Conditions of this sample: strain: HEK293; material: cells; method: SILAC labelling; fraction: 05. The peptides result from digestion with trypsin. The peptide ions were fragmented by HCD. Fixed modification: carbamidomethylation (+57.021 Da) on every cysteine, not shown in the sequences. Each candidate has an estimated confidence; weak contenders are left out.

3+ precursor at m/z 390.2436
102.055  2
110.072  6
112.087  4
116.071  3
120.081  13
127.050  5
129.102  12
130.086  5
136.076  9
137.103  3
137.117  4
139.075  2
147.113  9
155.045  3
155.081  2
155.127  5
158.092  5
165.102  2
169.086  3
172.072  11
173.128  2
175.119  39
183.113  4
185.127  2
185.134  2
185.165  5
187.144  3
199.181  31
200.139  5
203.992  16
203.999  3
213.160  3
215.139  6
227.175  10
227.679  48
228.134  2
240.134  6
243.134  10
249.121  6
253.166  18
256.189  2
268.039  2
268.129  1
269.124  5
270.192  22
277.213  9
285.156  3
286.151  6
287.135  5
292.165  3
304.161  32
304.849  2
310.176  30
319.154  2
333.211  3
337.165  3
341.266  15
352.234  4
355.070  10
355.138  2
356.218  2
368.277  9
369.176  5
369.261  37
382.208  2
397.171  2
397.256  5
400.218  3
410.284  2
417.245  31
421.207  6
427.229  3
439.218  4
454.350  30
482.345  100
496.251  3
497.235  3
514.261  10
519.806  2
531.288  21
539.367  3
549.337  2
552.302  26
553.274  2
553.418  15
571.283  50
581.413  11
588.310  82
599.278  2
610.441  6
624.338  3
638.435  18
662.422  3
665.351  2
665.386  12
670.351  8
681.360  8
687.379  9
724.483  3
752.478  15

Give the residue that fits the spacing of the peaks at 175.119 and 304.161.
Between the peaks lies a gap of 129.042, matching glutamate (E), for which the residue mass is 129.043.

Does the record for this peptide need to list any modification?
No, there is none to report.

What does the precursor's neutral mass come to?
The calculation (m/z − 1.00728) × 3 returns 1167.709 Da.

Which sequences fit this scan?
IRVLVGNLER [99%]

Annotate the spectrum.
  102.055 imm(E)
  112.087 imm(R-NH3)
  158.092 y1-NH3
  172.072 internal GN
  175.119 y1
  185.134 b3²⁺
  185.165 internal VL-CO
  200.139 internal NL-CO
  213.160 internal VL
  215.139 internal LE-CO
  228.134 internal NL
  243.134 internal LE
  253.166 b2-NH3
  270.192 b2
  285.156 internal GNL
  286.151 y2-H2O
  287.135 y2-NH3
  304.161 y2
  341.266 a3
  352.234 b3-NH3
  369.261 b3
  400.218 y3-NH3
  417.245 y3
  454.350 a4
  482.345 b4
  514.261 y4-NH3
  519.806 y9-NH3²⁺
  531.288 y4
  553.418 a5
  571.283 y5-NH3
  581.413 b5
  588.310 y5
  610.441 a6
  638.435 b6
  670.351 y6-NH3
  687.379 y6
  724.483 a7
  752.478 b7

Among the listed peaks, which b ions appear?
b2, b3, b4, b5, b6 and b7.

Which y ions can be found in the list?
y1, y2, y3, y4, y5 and y6.

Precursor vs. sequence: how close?
Computed m/z 390.2435, giving +0.2 ppm error.

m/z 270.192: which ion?
Assignment for m/z 270.192: b2, i.e. the first 2 residues (IR), charge 1+.